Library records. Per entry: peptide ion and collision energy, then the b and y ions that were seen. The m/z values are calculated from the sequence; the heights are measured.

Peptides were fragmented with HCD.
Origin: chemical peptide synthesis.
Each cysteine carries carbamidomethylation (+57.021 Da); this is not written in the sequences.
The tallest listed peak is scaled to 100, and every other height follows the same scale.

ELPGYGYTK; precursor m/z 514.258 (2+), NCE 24
243.134	9	b2+
393.195	100	y7++
468.245	3	y4+
631.309	2	y5+
688.330	5	y6+
785.383	38	y7+

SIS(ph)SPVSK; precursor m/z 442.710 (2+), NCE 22
147.113	3	y1+
201.123	36	b2+
234.145	8	y2+
368.122	4	b3+
399.194	11	y7++
430.266	8	y4+
517.298	11	y5+
651.275	1	b6+
684.296	100	y6+

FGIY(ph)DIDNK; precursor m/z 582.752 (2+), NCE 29
147.113	17	y1+
205.097	26	b2+
261.156	64	y2+
318.181	8	b3+
376.183	20	y3+
480.707	54	y7++
489.267	20	y4+
509.218	39	y8++
561.211	16	b4+
604.294	18	y5+
676.238	27	b5+
789.322	6	b6+
847.323	100	y6+
904.349	20	b7+
960.407	29	y7+
1017.429	68	y8+

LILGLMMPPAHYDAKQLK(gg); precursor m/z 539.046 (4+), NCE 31
227.175	18	b2+
261.156	11	y1+
340.259	1	b3+
374.240	5	y2+
397.281	6	b4+
461.246	7	y11+++
490.264	2	y7++
502.298	1	y3+
510.365	4	b5+
558.793	2	y8++
594.312	2	y9++
630.393	1	y4+
641.405	3	b6+
642.838	12	y10++
691.365	100	y11++
701.430	2	y5+
756.885	20	y12++
816.457	2	y6+
822.405	10	y13++
878.947	2	y14++
907.458	7	y15++
979.521	3	y7+
1116.580	2	y8+
1284.670	2	y10+
1381.722	1	y11+

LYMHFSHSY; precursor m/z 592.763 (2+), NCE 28
182.081	54	y1+
269.113	72	y2+
277.155	99	b2+
389.169	42	y6++
406.172	21	y3+
408.195	3	b3+
454.690	96	y7++
458.710	55	b7++
493.204	45	y4+
502.226	70	b8++
536.221	67	y8++
545.254	21	b4+
640.273	69	y5+
692.323	13	b5+
777.331	85	y6+
779.354	13	b6+
908.372	100	y7+
916.413	26	b7+
1071.435	26	y8+

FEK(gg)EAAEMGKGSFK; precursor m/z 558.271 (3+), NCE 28
147.113	13	y1+
277.118	26	b2+
294.181	3	y2+
312.179	7	y6++
360.172	2	b5++
377.699	26	y7++
381.213	2	y3+
395.690	4	b6++
438.235	16	y4+
442.221	10	y8++
460.211	6	b7++
477.739	11	y9++
513.258	20	y10++
519.256	12	b3+
554.242	2	b9++
566.330	6	y5+
577.779	29	y11++
623.351	47	y6+
646.801	1	b11++
648.299	6	b4+
690.317	6	b12++
698.848	100	y12++
719.336	10	b5+
754.392	46	y7+
763.369	27	y13++
763.851	24	b13++
790.373	13	b6+
883.434	18	y8+
919.416	15	b7+
954.471	8	y9+
1025.508	9	y10+
1050.456	2	b8+
1154.551	4	y11+

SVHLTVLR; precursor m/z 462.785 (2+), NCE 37
175.119	41	y1+
187.108	4	b2+
288.203	6	y2+
324.167	37	b3+
369.735	61	y6++
387.271	10	y3+
419.269	1	y7++
437.251	2	b4+
488.319	97	y4+
538.298	1	b5+
601.403	100	y5+
738.462	28	y6+

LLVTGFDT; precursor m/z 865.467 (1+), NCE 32
227.175	100	b2+
235.092	21	y2+
326.244	30	b3+
382.161	8	y3+
427.292	18	b4+
439.182	5	y4+
484.313	12	b5+
540.230	37	y5+
631.381	9	b6+
639.298	19	y6+
746.408	6	b7+

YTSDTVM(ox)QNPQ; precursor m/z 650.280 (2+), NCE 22
147.076	100	y1+
244.129	92	y2+
265.118	7	b2+
358.172	11	y3+
467.177	3	b4+
486.231	7	y4+
633.266	30	y5+
667.293	13	b6+
732.334	4	y6+
814.329	5	b7+
942.387	4	b8+
1056.430	36	b9+

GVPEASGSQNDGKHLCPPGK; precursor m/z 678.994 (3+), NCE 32
147.113	5	y1+
157.097	5	b2+
204.134	4	y2+
301.187	9	y3+
398.240	66	y4+
404.710	9	y7++
497.269	14	y9++
558.270	16	y5+
671.354	9	y6+
719.349	7	y13++
739.355	4	b15++
747.860	21	y14++
791.376	37	y15++
808.413	16	y7+
826.894	100	y16++
891.415	43	y17++
939.942	30	y18++
993.530	5	y9+
1108.557	4	y10+
1222.600	4	y11+